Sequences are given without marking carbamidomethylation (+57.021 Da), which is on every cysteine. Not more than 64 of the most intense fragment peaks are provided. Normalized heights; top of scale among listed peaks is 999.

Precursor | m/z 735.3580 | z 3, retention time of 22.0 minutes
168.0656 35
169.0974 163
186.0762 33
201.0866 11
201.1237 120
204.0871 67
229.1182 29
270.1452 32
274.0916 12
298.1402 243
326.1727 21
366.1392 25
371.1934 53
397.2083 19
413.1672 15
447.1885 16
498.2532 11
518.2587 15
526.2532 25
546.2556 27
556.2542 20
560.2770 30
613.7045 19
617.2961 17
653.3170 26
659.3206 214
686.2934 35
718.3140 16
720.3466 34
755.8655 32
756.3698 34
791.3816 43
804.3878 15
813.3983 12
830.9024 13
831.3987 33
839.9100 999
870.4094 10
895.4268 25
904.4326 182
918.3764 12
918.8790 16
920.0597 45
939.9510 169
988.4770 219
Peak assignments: [(756.3698, "y9"), (813.3983, "y10 +G"), (720.3466, "y19(2+)"), (755.8655, "y20(2+) +A"), (791.3816, "y21(2+) +A"), (839.9100, "y22(2+) +P"), (904.4326, "y23(2+) +E"), (939.9510, "y24(2+) +A"), (988.4770, "y25(2+) +P"), (659.3206, "y25(3+)"), (229.1182, "b2 +DL"), (326.1727, "b3 +P"), (397.2083, "b4 +A"), (526.2532, "b5 +E"), (201.0866, "y2-17"), (298.1402, "y3-17"), (831.3987, "y22-17(2+)"), (895.4268, "y23-18(2+)"), (201.1237, "a2"), (498.2532, "a5"), (169.0974, "internal PA")]
Peptide call: DLPAEPAAARGGGGGGGGGGGGRGPQA - good, 90%
Mods: none | Formula: C88H142N34O33 | Mass error: +2.0 ppm | Share of listed intensity explained: 81% | Protein: Xylosyltransferase 1 (XYLT1, Q86Y38) | Species: Homo sapiens | Measured neutral mass: 2203.052 Da | Order taken from the database: D1-L2, A9-G17, G19-A27

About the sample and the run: Origin (species): Homo sapiens. Recorded for this sample: material: breast milk. MS/MS fragmentation: HCD.